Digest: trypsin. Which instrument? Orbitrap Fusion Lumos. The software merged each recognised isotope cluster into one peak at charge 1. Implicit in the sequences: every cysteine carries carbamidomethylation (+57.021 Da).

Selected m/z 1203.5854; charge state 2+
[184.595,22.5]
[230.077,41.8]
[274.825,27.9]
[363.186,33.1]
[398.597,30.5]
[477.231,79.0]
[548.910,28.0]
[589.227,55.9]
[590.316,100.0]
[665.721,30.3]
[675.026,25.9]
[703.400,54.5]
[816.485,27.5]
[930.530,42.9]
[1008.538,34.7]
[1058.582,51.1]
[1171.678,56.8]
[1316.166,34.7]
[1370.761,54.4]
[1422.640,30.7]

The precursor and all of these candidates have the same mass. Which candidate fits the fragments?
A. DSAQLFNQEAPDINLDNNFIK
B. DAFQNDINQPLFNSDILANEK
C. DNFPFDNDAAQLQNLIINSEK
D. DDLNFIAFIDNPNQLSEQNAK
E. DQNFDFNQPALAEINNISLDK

Choose C, DNFPFDNDAAQLQNLIINSEK. Matched b and y ions stand at 0 for A, 0 for B, 10 for C, 0 for D and 0 for E.

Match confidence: 0.99
Labelled peaks:
y5+: 590.316
y4+: 477.231
y10+: 1171.678
int PFDND: 589.227
y6+: 703.400
y12+: 1370.761
y9+: 1058.582
y8+: 930.530
b2+: 230.077
y3+: 363.186
y7+: 816.485